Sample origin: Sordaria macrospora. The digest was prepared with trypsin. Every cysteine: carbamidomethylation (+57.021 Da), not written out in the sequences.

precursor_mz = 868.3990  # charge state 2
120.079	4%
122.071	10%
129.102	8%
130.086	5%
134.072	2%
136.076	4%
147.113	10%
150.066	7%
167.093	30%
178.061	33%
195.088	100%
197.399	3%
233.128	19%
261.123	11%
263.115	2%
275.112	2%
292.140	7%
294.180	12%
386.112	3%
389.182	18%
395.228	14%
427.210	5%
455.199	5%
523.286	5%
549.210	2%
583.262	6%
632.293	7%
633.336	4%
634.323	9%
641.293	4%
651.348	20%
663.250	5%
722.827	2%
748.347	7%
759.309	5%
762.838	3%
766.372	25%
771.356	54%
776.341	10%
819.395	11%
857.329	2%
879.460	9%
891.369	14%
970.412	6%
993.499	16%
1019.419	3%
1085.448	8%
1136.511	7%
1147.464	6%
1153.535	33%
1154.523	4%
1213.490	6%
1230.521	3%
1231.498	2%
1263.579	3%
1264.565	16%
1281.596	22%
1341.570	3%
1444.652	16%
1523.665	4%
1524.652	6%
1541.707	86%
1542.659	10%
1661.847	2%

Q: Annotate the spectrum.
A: 147.113 = y1, 294.180 = y2, 395.228 = y3, 523.286 = y4, 651.348 = y5, 766.372 = y6, 879.460 = y7, 993.499 = y8, 1153.535 = y9, 1281.596 = y10, 641.293 = y10^2, 1444.652 = y11, 722.827 = y11^2, 1541.707 = y12, 771.356 = y12^2, 195.088 = b2, 292.140 = b3, 455.199 = b4, 583.262 = b5, 857.329 = b7, 970.412 = b8, 1085.448 = b9, 1213.490 = b10, 1341.570 = b11, 129.102 = y1-H2O, 130.086 = y1-NH3, 633.336 = y5-H2O, 634.323 = y5-NH3, 1136.511 = y9-NH3, 1263.579 = y10-H2O, 1264.565 = y10-NH3, 632.293 = y10-H2O^2, 762.838 = y12-NH3^2, 167.093 = a2, 427.210 = a4, 233.128 = internal PY-CO, 261.123 = internal PY, 389.182 = internal PYQ, 549.210 = internal PYQC, 663.250 = internal PYQCN, 776.341 = internal PYQCNI, 120.079 = imm F, 136.076 = imm Y

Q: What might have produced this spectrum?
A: GHPYQCNIDQQTFK - 0.99